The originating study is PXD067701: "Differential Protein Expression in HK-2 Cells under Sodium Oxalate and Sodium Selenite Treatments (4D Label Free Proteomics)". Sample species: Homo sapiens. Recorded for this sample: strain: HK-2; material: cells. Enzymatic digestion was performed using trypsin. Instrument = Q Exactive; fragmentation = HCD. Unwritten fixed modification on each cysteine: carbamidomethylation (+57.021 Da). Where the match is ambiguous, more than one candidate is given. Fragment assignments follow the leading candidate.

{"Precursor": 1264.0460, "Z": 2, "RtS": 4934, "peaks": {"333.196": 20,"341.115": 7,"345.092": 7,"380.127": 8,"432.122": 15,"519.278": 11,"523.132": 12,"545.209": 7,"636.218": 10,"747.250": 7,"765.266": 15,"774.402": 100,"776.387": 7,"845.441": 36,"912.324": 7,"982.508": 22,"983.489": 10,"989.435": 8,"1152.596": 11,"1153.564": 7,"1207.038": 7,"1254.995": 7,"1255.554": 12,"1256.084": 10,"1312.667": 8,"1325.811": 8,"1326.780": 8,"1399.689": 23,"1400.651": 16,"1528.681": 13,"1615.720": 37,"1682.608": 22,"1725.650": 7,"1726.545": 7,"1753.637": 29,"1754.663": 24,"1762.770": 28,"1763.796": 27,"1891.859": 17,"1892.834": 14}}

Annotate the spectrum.
333.196 [y2], 519.278 [y3], 774.402 [y6], 845.441 [y7], 982.508 [y8], 1152.596 [y10], 1399.689 [y12], 1528.681 [y13], 1615.720 [y14], 1762.770 [y15], 1891.859 [y16], 523.132 [b4], 636.218 [b5], 765.266 [b6], 912.324 [b7], 1682.608 [b14], 1753.637 [b15], 345.092 [b3-H2O], 747.250 [b6-H2O]

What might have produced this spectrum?
  DSCCLEFSESCGLHAPGTWWK [0.99]

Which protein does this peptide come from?
Tetraspanin-4 (TSPAN4, O14817), residues 167 to 187.